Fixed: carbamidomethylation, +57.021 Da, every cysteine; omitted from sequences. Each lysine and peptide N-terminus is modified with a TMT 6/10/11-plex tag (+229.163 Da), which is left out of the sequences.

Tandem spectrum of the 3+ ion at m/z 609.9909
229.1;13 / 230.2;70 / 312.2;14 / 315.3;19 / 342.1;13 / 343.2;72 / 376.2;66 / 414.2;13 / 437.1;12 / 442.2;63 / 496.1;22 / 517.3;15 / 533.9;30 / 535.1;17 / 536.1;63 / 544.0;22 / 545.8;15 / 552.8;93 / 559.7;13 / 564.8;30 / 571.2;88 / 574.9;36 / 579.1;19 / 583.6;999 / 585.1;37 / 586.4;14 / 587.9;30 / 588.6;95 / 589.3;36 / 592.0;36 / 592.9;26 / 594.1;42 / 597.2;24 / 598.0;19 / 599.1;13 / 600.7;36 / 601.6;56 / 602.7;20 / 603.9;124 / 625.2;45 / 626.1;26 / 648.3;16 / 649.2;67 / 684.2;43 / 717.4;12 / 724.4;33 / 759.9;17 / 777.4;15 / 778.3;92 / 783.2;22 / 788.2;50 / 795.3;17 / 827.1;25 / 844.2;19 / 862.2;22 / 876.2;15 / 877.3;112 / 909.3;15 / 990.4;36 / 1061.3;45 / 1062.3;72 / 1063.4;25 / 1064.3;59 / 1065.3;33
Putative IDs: {"GLSTAEMNAVEAIHR": "90%"}
Molecular formula: C74[13C]4H131N22[15N]O25S
Calculated monoisotopic mass: 1826.9512 Da
Organism: Mus musculus
Order taken from the database: G1-E6, M7-A9, A12-R15
Annotated peaks: y4 at 496.1 | b9 2+ at 552.8 | b4-NH3 at 571.2 | p-H2O 3+ at 603.9 | y5 at 625.2 | y6 at 724.4 | y7-NH3 at 778.3 | b6 at 788.2

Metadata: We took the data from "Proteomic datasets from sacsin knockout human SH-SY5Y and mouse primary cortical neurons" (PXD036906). Sample origin: Mus musculus. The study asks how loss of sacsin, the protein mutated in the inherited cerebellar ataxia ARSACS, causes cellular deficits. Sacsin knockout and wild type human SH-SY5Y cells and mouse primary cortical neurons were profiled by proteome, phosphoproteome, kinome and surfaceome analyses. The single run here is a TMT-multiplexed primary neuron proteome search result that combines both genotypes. Digestion of the proteins employed trypsin. Fragmentation mode: CID. Expect fragment mass errors of up to 0.5 m/z.